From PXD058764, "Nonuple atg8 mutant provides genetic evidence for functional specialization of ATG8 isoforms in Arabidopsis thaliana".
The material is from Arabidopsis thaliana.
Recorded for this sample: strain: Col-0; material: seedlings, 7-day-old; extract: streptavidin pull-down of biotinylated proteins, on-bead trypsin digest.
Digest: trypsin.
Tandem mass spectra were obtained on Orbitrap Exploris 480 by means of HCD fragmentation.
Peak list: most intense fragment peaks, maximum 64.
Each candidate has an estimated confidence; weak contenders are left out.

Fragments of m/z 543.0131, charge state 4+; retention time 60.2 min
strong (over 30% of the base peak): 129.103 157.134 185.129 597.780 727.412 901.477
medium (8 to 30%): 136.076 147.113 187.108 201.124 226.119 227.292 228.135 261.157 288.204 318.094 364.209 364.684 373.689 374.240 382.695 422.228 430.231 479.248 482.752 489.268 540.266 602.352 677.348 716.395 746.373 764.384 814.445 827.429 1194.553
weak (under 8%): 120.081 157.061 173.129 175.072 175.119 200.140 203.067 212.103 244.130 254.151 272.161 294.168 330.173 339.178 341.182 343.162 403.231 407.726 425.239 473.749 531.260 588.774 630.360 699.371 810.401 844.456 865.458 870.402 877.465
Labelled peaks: 597.780 -> b12 2+, 129.103 -> y1-H2O, 373.689 -> b8-H2O 2+, 716.395 -> y6, 489.268 -> y4, 261.157 -> y2, 479.248 -> b5, 382.695 -> b8 2+, 764.384 -> b8, 430.231 -> b9-H2O 2+, 827.429 -> y7-NH3, 226.119 -> int(AGP), 602.352 -> y5, 746.373 -> b8-H2O, 374.240 -> y3, 147.113 -> y1, 318.094 -> int(SDD), 1194.553 -> b12, 540.266 -> b11 2+, 482.752 -> b10 2+, 422.228 -> b4, 677.348 -> b7, 588.774 -> b12-H2O 2+, 877.465 -> b9, 294.168 -> b2, 330.173 -> b7-H2O 2+, 343.162 -> int(NLD), 339.178 -> b7 2+, 844.456 -> y7, 699.371 -> y6-NH3, 531.260 -> b11-H2O 2+, 244.130 -> y2-NH3, 473.749 -> b10-H2O 2+
Sequence: RHGAGPTSLSDDMQNLDINK (0.99)
PTMs: none
Molecular formula: C88H145N29O33S
Calculated mass: 2168.0280 Da
Mass error: -2.2 ppm
Backbone bonds with an ion: 16 of 19
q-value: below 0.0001
Neutral mass: 2168.023 Da
Peptide ends: one end was not made by the enzyme
Order not shown by the fragments: R1-H2, G3-A4, P6-T7